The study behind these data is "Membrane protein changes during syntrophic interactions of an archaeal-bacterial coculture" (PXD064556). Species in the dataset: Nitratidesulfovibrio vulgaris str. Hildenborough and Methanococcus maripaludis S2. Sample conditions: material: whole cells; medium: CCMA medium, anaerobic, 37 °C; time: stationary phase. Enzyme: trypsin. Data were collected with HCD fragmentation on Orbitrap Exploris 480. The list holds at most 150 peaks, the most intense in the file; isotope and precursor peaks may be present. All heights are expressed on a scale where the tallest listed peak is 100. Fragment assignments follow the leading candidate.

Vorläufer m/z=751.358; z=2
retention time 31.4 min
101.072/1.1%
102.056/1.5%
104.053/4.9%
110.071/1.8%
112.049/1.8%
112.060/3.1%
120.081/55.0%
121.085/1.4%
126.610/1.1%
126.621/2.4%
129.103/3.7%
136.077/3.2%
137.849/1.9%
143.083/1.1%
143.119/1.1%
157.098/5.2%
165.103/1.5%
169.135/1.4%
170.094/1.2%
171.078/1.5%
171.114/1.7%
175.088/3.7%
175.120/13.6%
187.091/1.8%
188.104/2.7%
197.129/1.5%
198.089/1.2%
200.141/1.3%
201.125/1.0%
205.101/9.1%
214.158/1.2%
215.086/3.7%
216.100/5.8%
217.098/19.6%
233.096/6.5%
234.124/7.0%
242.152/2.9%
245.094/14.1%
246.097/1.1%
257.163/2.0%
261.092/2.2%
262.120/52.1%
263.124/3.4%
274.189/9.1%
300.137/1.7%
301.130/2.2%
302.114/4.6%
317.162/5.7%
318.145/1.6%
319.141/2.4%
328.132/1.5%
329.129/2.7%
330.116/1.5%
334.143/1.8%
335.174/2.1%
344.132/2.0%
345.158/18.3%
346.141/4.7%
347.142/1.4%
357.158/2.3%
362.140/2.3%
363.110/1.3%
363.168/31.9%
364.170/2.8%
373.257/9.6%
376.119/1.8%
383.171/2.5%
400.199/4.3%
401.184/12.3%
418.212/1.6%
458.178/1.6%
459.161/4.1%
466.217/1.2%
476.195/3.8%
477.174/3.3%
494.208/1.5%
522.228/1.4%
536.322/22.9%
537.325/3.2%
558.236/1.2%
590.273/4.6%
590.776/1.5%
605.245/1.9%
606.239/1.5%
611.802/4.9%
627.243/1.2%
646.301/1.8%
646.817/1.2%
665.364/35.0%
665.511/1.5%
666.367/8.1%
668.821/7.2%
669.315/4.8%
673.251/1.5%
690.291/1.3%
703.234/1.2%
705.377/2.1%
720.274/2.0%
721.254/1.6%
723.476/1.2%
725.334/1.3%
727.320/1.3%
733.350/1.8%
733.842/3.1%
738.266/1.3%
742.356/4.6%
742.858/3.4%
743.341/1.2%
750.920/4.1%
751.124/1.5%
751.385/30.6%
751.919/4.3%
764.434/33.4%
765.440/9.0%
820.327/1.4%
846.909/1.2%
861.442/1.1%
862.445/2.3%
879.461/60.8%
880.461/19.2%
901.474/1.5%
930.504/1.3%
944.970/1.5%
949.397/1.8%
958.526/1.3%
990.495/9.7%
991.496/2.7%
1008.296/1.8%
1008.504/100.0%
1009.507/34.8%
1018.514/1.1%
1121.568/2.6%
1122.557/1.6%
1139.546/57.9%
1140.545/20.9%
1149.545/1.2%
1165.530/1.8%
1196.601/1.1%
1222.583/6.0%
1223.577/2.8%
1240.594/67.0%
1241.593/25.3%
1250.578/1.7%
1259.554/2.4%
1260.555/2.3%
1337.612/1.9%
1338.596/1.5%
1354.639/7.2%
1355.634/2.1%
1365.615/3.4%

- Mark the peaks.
  102.06 is E immonium | 104.05 is M immonium | 120.08 is F immonium | 121.09 is F immonium isotope | 136.08 is Y immonium | 175.12 is y1 | 188.10 is internal NT-CO | 198.09 is internal NT-H2O | 205.10 is internal TM-CO | 215.09 is internal TM-H2O | 216.10 is internal NT | 233.10 is internal TM | 234.12 is a2 | 245.09 is b2-NH3 | 246.10 is b2-NH3 isotope | 257.16 is y2-NH3 | 261.09 is internal ME | 262.12 is b2 | 263.12 is b2 isotope | 274.19 is y2 | 329.13 is internal NTM-H2O | 335.17 is a3 | 345.16 is b3-H2O | 346.14 is b3-NH3 | 347.14 is internal NTM | 362.14 is internal TME | 363.17 is b3 | 364.17 is b3 isotope | 373.26 is y3 | 376.12 is internal MED | 466.22 is a4 | 476.20 is b4-H2O | 494.21 is b4 | 536.32 is y4 | 537.33 is y4 isotope | 605.25 is b5-H2O | 665.36 is y5 | 666.37 is y5 isotope | 668.82 is y11-H2O 2+ | 720.27 is b6-H2O | 721.25 is b6-NH3 | 742.36 is parent-H2O 2+ | 742.86 is parent-H2O 2+ isotope | 764.43 is y6 | 765.44 is y6 isotope | 820.33 is b7-NH3 | 879.46 is y7 | 880.46 is y7 isotope | 990.50 is y8-H2O | 991.50 is y8-H2O isotope | 1008.50 is y8 | 1009.51 is y8 isotope | 1139.55 is y9 | 1140.55 is y9 isotope | 1222.58 is y10-H2O | 1223.58 is y10-H2O isotope | 1240.59 is y10 | 1241.59 is y10 isotope | 1337.61 is y11-NH3 | 1354.64 is y11 | 1355.63 is y11 isotope

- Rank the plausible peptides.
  {"FNTMEDVEYVVR": 0.99}

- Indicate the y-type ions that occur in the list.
  y1, y2, y3, y4, y5, y6, y7, y8, y9, y10 and y11.